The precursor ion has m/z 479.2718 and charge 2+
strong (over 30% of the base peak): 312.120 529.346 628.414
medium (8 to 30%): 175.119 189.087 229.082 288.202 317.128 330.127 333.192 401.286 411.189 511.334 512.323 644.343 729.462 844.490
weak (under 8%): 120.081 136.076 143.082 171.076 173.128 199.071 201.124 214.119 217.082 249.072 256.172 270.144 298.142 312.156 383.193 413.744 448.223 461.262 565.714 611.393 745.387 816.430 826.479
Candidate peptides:
* [Acetyl]-ADTVQILR (confidence 99%)
Mods: acetylation on the N-terminus; Explained intensity: 78%; Bonds covered: 7 of 7; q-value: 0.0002; Protein: MOB kinase activator-like 4 (LOC113504427, A0A7E5WQ84); Location: 2-9; Precursor neutral mass: 956.529 Da; Stretches of unproven order: none
Peaks accounted for: 173.128: internal-TV-CO | 175.119: y1 | 189.087: internal-DT-CO | 199.071: internal-DT-H2O | 201.124: internal-TV | 217.082: internal-DT | 229.082: b2 | 288.202: y2 | 312.120: b3-H2O | 330.127: b3 | 401.286: y3 | 411.189: b4-H2O | 413.744: y7-H2O++ | 511.334: y4-H2O | 512.323: y4-NH3 | 529.346: y4 | 611.393: y5-NH3 | 628.414: y5 | 729.462: y6 | 826.479: y7-H2O | 844.490: y7

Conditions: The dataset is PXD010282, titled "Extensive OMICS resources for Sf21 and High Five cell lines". The study's record names Spodoptera frugiperda and Trichoplusia ni. Recorded for this sample: strain: High Five; material: cells; extract: tryptic peptides, high pH reversed-phase prefractionated; method: MaxQuant Andromeda peak list, HCD FTMS. The proteins were cleaved with trypsin. The software merged each recognised isotope cluster into one peak at charge 1.